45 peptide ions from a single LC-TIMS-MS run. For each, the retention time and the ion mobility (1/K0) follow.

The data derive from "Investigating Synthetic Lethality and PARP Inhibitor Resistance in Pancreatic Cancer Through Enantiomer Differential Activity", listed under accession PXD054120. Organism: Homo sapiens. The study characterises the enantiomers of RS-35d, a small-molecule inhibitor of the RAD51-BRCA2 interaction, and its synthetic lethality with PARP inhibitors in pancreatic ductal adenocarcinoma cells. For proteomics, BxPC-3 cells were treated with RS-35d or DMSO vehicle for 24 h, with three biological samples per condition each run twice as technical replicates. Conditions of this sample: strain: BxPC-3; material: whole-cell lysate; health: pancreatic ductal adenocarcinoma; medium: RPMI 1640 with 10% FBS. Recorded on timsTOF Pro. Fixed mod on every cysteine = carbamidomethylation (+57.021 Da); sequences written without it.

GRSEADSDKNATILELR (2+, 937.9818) RT 24.0 min; 1/K0 = 1.097
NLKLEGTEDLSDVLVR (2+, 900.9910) RT 39.7 min; 1/K0 = 1.148
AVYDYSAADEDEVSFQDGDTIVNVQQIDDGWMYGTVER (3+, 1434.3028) RT 58.7 min; 1/K0 = 1.150
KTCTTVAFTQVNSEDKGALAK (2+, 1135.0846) RT 23.7 min; 1/K0 = 1.353
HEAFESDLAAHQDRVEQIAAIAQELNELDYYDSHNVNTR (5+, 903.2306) RT 45.0 min; 1/K0 = 1.098
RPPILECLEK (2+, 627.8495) RT 27.7 min; 1/K0 = 0.916
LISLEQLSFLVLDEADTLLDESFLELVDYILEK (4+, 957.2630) RT 59.0 min; 1/K0 = 1.155
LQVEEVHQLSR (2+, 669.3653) RT 22.8 min; 1/K0 = 0.985
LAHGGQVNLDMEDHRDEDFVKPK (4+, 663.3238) RT 24.4 min; 1/K0 = 0.917
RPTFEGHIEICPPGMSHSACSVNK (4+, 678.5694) RT 28.1 min; 1/K0 = 0.953
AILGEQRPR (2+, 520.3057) RT 15.1 min; 1/K0 = 0.873
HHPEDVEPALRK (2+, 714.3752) RT 13.6 min; 1/K0 = 0.990
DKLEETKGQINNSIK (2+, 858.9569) RT 19.7 min; 1/K0 = 1.065
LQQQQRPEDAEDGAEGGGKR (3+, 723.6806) RT 12.7 min; 1/K0 = 0.941
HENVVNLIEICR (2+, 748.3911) RT 34.2 min; 1/K0 = 1.005
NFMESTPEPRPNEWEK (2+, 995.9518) RT 29.9 min; 1/K0 = 1.148
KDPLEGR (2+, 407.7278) RT 9.4 min; 1/K0 = 0.761
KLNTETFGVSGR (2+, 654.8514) RT 21.4 min; 1/K0 = 0.947
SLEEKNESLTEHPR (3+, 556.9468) RT 15.0 min; 1/K0 = 0.838
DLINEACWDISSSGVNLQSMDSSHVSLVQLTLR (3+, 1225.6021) RT 58.7 min; 1/K0 = 1.177
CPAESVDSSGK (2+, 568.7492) RT 12.0 min; 1/K0 = 0.883
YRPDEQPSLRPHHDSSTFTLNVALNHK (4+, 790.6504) RT 26.9 min; 1/K0 = 1.032
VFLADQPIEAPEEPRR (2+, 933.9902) RT 31.9 min; 1/K0 = 1.145
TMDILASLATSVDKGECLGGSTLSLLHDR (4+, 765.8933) RT 54.7 min; 1/K0 = 1.068
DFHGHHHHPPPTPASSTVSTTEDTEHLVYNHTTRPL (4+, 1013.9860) RT 26.7 min; 1/K0 = 1.200
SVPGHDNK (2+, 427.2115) RT 4.0 min; 1/K0 = 0.771
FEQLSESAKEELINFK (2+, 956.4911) RT 36.8 min; 1/K0 = 1.188
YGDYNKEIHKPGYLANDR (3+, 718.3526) RT 20.6 min; 1/K0 = 0.909
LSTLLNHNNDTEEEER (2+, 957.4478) RT 21.6 min; 1/K0 = 1.144
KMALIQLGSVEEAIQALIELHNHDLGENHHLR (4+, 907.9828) RT 53.2 min; 1/K0 = 1.080
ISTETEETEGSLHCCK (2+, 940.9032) RT 18.0 min; 1/K0 = 1.166
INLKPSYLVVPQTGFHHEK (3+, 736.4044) RT 30.7 min; 1/K0 = 1.026
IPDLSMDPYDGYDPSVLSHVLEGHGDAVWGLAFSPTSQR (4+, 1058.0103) RT 57.7 min; 1/K0 = 1.121
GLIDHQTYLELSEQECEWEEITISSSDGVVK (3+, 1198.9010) RT 58.3 min; 1/K0 = 1.087
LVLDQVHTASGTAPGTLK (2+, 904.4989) RT 29.0 min; 1/K0 = 1.154
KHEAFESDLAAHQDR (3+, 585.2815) RT 15.3 min; 1/K0 = 0.851
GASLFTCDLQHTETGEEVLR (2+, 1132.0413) RT 37.1 min; 1/K0 = 1.251
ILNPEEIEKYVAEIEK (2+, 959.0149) RT 50.4 min; 1/K0 = 1.221
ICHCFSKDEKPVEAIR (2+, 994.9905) RT 19.1 min; 1/K0 = 1.171
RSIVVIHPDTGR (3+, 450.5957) RT 18.4 min; 1/K0 = 0.819
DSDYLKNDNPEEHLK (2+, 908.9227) RT 23.5 min; 1/K0 = 1.089
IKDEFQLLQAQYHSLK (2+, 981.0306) RT 34.8 min; 1/K0 = 1.256
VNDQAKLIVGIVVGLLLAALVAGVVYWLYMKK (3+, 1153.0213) RT 58.9 min; 1/K0 = 1.412
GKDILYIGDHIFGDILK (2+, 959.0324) RT 48.8 min; 1/K0 = 1.198
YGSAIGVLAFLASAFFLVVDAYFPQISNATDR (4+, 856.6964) RT 58.9 min; 1/K0 = 1.043